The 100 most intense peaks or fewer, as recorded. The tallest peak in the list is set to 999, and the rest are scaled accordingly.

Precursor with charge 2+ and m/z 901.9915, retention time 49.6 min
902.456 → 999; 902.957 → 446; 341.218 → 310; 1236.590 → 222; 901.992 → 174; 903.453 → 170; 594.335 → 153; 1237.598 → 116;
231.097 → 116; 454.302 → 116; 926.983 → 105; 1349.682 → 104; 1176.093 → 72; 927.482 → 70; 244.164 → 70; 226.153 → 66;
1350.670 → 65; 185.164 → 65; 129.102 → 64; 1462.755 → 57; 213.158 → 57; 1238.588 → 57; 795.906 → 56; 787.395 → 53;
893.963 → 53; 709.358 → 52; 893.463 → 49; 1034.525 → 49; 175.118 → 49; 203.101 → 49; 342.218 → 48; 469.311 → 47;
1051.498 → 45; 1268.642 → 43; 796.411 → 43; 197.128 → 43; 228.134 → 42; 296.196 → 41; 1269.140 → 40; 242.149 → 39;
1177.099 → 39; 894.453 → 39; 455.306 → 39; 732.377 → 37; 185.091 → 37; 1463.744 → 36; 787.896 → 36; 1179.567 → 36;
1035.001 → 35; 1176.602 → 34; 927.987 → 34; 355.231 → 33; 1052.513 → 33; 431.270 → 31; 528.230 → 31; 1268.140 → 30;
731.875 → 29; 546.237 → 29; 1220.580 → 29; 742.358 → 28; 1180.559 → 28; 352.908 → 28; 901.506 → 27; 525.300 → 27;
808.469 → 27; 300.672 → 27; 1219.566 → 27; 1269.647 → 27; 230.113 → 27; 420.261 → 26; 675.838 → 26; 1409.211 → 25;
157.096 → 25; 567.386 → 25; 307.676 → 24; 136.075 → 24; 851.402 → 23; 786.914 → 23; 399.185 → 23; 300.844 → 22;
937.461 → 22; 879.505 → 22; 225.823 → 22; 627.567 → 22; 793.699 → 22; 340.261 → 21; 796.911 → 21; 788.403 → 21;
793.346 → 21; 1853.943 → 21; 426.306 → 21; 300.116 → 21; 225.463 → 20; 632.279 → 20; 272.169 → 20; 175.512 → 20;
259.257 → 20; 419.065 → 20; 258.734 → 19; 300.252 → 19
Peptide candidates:
#1 IVQLLGQNEVDYRQK (prob. 99%)
Formula: C79H131N23O25
Theoretical neutral mass: 1801.9686 Da
Mass error: -0.1 ppm
Explained intensity: 38%
Protein match: Uridine-cytidine kinase 2 (UCK2, Q9BZX2)
Position in protein: 40-54
Species: Homo sapiens
Precursor neutral mass: 1801.968 Da
Interpreted peaks:
m/z 431.270: y(3)
m/z 594.335: y(4)
m/z 709.358: y(5)
m/z 937.461: y(7)
m/z 1051.498: y(8)
m/z 1179.567: y(9)
m/z 1236.590: y(10)
m/z 1349.682: y(11)
m/z 1462.755: y(12)
m/z 731.875: y(12)^2+
m/z 795.906: y(13)^2+
m/z 213.158: b(2)
m/z 341.218: b(3)
m/z 454.302: b(4)
m/z 567.386: b(5)
m/z 129.102: y(1)-H2O
m/z 1219.566: y(10)-NH3
m/z 786.914: y(13)-H2O^2+
m/z 787.395: y(13)-NH3^2+
m/z 185.164: a(2)
m/z 426.306: a(4)
m/z 893.463: precursor-NH3^2+
m/z 901.992: precursor^2+
m/z 228.134: int(VQ)
m/z 242.149: int(QL)
m/z 355.231: int(QLL)
m/z 136.075: Imm-Y
m/z 342.218: b(3) 13C
m/z 455.306: b(4) 13C
m/z 732.377: y(12)^2+ 13C
m/z 787.896: y(13)-NH3^2+ 13C
m/z 788.403: y(13)-NH3^2+ 13C2
m/z 796.411: y(13)^2+ 13C
m/z 796.911: y(13)^2+ 13C2
m/z 893.963: precursor-NH3^2+ 13C
m/z 1237.598: y(10) 13C

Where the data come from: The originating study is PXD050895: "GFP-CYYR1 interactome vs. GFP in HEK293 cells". The sample under study is from Homo sapiens. Sample details: strain: HEK293; material: cell lysate; extract: GFP-Trap affinity pull-down. Protein digestion was performed with trypsin. The instrument in this experiment was Q Exactive HF-X; ions were fragmented by HCD.